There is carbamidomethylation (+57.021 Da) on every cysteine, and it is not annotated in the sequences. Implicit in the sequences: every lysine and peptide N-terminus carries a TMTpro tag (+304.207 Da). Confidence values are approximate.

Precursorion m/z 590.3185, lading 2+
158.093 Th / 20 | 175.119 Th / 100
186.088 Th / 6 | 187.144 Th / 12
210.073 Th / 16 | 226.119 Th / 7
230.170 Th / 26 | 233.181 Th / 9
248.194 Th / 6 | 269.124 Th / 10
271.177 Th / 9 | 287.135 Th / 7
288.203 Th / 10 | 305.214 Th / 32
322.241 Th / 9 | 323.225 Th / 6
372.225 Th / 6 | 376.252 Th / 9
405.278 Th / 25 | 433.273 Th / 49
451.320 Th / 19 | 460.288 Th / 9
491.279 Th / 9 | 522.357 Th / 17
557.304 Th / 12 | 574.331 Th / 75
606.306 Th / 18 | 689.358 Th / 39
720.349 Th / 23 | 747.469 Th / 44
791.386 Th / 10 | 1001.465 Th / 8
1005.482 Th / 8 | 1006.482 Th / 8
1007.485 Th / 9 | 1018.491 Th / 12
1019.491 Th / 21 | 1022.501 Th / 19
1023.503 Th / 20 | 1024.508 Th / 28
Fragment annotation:
ion	m/z
y1	175.119
y2	288.203
y4	460.288
y5	574.331
y6	689.358
b1	376.252
b2	491.279
b3	606.306
b4	720.349
b5	791.386
y1-NH3	158.093
y2-NH3	271.177
y3-NH3	372.225
y5-NH3	557.304
internal NA	186.088
internal NAT-H2O	269.124
internal NAT	287.135
cleaved tag	305.214
Putative peptide: ADDNATIR
Estimated probability: 99%
PTMs: only the fixed ones
Elemental formula: C42[13C]7H83N13[15N]2O18
Monoisotopic mass: 1178.6216 Da
Precursor mass error: +0.7 ppm
Intensity explained: 52%
Bond coverage: 7 of 7
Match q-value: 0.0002
Species: Rattus norvegicus
Precursor neutral mass: 1178.622 Da
Residues the ladder does not order: none

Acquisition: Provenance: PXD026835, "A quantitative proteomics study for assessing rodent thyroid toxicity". The sample comes from Rattus norvegicus. Conditions of this sample: strain: Wistar (RjHan:WI), male; material: liver; fraction: 1. The proteins had been digested by trypsin. Mass spectrometer: Q Exactive HF. Fragmentation method: HCD.